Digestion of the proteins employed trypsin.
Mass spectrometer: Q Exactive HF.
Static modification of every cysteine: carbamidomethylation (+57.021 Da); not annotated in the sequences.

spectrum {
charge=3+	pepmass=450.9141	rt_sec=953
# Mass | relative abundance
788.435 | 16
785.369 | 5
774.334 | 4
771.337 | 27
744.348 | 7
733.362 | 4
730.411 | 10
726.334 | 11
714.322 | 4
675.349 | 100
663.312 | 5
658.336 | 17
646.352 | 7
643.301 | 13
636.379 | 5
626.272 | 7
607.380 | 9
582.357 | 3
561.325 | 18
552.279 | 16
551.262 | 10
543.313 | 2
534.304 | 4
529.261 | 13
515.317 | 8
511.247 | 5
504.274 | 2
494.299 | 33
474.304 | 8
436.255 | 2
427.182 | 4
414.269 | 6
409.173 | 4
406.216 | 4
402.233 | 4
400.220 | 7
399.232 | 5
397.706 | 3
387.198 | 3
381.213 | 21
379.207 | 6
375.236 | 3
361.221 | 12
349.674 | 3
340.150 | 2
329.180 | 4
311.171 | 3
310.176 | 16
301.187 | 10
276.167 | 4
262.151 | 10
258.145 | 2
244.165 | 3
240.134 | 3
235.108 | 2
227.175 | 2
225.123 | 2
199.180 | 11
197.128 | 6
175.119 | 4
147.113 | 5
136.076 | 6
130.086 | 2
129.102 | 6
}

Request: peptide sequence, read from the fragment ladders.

Given a precursor m/z of 450.9141 and a charge of 3+, the neutral mass equals 1349.720 Da.

y ions read from the C-terminal end; the starting point is water plus a proton (19.018):
y1 147.113: +128.095 = K
y2 310.176: +163.063 = Y
y3 381.213: +71.037 = A
y4 494.299: +113.086 = L/I
y5 607.380: +113.081 = L/I
Beyond the last y ion, up to the whole peptide (MH+): 743.35 = a stretch of undetermined residues

Beginning at a proton (1.007), read the b ions from the N-terminus:
b2 258.145: +257.138 = a gap that may be E + K, or R + T (this step gives no order)
b3 329.180: +71.035 = A
b4 400.220: +71.040 = A
b5 529.261: +129.041 = E
b6 643.301: +114.040 = N
b7 744.348: +101.047 = T

From these steps alone: [gap 257.138]AAENTLLAYK. Read L as L or I.

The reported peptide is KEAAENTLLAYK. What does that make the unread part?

257.138: KE, 257.138 by calculation
Calculated mass 1349.719 Da; observed 1349.720 Da.

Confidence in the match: firm, 99%
Fragment matches: 129.102 y(1)-18, 130.086 y(1)-17, 136.076 imm. Y, 147.113 y(1), 240.134 b(2)-18, 258.145 b(2), 301.187 a(3), 310.176 y(2), 311.171 b(3)-18, 329.180 b(3), 381.213 y(3), 400.220 b(4), 494.299 y(4), 511.247 b(5)-18, 529.261 b(5), 607.380 y(5), 626.272 b(6)-17, 643.301 b(6), 726.334 b(7)-18, 744.348 b(7)